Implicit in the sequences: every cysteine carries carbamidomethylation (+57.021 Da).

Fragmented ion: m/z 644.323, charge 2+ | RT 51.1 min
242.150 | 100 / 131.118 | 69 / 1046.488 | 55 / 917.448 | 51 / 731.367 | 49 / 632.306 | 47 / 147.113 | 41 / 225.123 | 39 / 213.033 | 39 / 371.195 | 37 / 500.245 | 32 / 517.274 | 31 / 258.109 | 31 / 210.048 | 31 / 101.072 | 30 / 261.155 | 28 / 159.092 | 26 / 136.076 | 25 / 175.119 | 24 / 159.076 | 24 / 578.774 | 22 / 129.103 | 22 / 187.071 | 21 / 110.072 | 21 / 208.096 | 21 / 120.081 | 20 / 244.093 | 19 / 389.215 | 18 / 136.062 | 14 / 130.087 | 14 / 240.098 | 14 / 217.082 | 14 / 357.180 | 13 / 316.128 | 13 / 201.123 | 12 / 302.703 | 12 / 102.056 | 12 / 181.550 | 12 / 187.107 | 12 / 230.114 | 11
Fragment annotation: 147.113 y1+, 261.155 y3+, 389.215 y4+, 517.274 y5+, 632.306 y6+, 731.367 y7+, 917.448 y8+, 1046.488 y9+, 242.150 b2+, 371.195 b3+, 129.103 y1-H2O+, 130.087 y1-NH3+, 187.107 y2-NH3+, 500.245 y5-NH3+, 357.180 y7-H2O++, 578.774 y10-H2O++, 225.123 b2-NH3+, 230.114 int QE-CO, 240.098 int QE-H2O, 244.093 int DQ, 258.109 int QE, 316.128 int EW, 101.072 immonium Q, 102.056 immonium E, 159.092 immonium W
Ranked matches:
#1 IQEWVDQQGGK (0.99)
PTMs: none
Molecular formula: C56H86N16O19
From protein: SXP/RAL-2 family protein Ani s 5-like cation-binding domain-containing protein (srlf-34, Q23683)
Neutral mass: 1286.631 Da
Residues the ladder does not order: I1-Q2

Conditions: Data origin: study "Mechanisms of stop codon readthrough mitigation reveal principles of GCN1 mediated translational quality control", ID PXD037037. Organisms in this study: Caenorhabditis elegans and Homo sapiens. Cleavage enzyme: trypsin. Spectra were recorded on Q Exactive HF using HCD fragmentation.